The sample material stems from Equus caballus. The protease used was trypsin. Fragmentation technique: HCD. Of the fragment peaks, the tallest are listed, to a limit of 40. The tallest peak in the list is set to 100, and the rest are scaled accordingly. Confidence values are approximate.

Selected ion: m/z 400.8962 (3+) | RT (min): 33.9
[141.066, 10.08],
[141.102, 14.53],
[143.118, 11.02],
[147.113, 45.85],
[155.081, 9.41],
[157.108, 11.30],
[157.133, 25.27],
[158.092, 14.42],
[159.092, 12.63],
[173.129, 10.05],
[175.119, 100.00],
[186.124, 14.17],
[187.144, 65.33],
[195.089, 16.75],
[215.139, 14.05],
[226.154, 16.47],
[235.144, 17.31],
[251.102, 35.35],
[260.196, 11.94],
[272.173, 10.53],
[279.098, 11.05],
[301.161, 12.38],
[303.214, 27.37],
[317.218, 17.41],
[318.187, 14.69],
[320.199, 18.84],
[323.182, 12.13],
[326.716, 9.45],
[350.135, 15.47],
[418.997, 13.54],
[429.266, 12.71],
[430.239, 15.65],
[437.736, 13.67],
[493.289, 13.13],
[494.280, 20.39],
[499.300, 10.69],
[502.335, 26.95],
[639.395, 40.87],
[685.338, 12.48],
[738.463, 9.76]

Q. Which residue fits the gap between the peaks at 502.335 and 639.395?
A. Difference 137.060, in line with histidine (H) (residue mass 137.059).

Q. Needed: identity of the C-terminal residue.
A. Lysine, symbol K.

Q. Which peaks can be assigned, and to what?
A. y1 at 147.113; y2 at 260.196; y3 at 317.218; y5 at 502.335; y6 at 639.395; y6++ at 320.199; y7 at 738.463; a2 at 157.133; internal-HGK at 323.182; internal-ADY at 350.135

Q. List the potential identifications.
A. LADYVHGKGLK, 99%